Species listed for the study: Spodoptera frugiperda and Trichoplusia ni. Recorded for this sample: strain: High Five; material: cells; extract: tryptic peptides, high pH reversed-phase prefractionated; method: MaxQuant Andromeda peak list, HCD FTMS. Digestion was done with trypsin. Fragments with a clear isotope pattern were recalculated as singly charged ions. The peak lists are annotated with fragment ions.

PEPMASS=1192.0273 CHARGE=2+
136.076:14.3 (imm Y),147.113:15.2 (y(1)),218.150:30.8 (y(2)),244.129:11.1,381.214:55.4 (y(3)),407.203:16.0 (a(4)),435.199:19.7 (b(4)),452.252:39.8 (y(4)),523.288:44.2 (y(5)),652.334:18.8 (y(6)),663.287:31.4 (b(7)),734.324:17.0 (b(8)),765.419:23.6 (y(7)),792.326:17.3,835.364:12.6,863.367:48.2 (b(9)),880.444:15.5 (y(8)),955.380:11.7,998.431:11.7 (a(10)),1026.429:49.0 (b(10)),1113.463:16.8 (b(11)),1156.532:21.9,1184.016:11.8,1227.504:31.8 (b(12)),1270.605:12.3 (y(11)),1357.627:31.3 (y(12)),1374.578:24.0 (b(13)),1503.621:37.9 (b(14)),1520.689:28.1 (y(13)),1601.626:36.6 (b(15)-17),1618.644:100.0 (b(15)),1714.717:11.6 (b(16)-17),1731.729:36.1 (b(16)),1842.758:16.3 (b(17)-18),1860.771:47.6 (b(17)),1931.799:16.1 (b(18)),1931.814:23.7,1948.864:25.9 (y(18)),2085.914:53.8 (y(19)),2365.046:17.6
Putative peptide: APEHGGNAEYSNFEDLEAAYAK
How sure: 99%
Modified residues: none
Theoretical neutral mass: 2382.0400 Da
Error: +0.0 ppm
Matched intensity: 88%
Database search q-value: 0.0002
Species: Trichoplusia ni
Observed mass: 2382.040 Da